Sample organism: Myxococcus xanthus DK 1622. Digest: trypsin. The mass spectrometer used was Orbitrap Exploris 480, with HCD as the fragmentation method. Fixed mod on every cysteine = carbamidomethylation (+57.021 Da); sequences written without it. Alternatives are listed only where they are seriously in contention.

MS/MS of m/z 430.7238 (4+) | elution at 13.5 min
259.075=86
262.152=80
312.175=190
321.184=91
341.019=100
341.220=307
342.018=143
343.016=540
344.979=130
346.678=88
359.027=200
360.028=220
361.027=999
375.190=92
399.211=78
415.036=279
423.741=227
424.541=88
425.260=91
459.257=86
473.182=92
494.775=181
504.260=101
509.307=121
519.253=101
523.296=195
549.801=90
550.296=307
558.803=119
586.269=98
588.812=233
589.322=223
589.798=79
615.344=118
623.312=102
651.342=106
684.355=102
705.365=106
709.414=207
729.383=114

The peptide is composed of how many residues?
Length: 17 residues.

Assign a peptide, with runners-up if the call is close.
QM[Oxidation]GSALQAAHGAGVIHR [very high]

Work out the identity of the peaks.
y2+ at 312.18 | y3+ at 425.26 | y7+ at 709.41 | y8++ at 423.74 | y9++ at 459.26 | y10++ at 494.78 | y11++ at 558.80 | y12++ at 615.34 | y11-NH3++ at 550.30 | b2-NH3+ at 259.08 | b5-H2O+ at 473.18 | b6-H2O+ at 586.27 | internal-AGVI at 341.22

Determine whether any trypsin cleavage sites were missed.
Zero missed sites.

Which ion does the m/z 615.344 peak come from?
The peak at m/z 615.344 is assigned to y12++, which represents the last 12 residues (LQAAHGAGVIHR), charge 2+.